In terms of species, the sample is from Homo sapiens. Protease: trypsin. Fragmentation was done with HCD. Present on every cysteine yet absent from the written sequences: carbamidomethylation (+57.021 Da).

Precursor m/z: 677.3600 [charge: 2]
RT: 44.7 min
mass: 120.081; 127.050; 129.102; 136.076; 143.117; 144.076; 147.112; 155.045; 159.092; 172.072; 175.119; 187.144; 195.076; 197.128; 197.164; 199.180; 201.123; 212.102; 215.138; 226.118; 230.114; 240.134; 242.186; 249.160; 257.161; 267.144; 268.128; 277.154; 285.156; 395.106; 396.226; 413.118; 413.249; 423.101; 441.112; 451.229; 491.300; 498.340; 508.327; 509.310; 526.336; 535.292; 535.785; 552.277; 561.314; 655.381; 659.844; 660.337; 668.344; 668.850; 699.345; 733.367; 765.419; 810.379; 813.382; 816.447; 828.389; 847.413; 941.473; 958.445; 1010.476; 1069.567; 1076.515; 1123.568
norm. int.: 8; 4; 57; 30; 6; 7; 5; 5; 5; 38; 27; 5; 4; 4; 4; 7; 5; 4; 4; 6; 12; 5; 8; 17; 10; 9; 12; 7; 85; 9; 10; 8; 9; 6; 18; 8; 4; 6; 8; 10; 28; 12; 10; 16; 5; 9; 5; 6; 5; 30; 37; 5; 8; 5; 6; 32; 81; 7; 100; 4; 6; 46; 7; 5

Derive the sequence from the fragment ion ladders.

A neutral mass of 1352.705 Da follows from the precursor at m/z 677.3600 with charge 2+.

y-ion ladder, read starting at the C-terminus, from H2O plus a proton (19.018):
y1 175.119: +156.101 = R
y3 451.229: +276.110 = a gap consistent with E + F
y4 552.277: +101.048 = T
y5 699.345: +147.068 = F
y6 828.389: +129.044 = E
y7 941.473: +113.084 = L/I
y8 1069.567: +128.094 = K
Beyond the last y ion, up to the whole peptide (MH+): 284.15 = a gap consistent with F + H, or Q + R

b ladder, starting at 1.007 for a proton, read from the N-terminus:
b2 172.072: +171.065 = a gap consistent with G + N
b3 285.156: +113.084 = L/I
b4 413.249: +128.093 = K
b5 526.336: +113.087 = L/I
b6 655.381: +129.045 = E

Sequence with mass gaps: {171.065}LKLEFT{276.110}R. I and L are not distinguished.

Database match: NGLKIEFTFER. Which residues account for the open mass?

171.065: NG, 171.064 by calculation
276.110: FE, 276.111 by calculation
Peptide mass: 1352.709 Da (calculated).

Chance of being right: 99%
Fragment ions: {"immonium F": 120.081, "a2": 144.076, "b2-NH3": 155.045, "b2": 172.072, "y1": 175.119, "LK internal": 242.186, "a3": 257.161, "b3-H2O": 267.144, "b3-NH3": 268.128, "b3": 285.156, "b4-NH3": 396.226, "b4": 413.249, "y3": 451.229, "a5": 498.340, "b5-H2O": 508.327, "b5-NH3": 509.310, "b5": 526.336, "y8^2+": 535.292, "y4": 552.277, "b6": 655.381, "prec-NH3^2+": 668.850, "y5": 699.345, "y6-H2O": 810.379, "y6": 828.389, "y7": 941.473, "y8": 1069.567}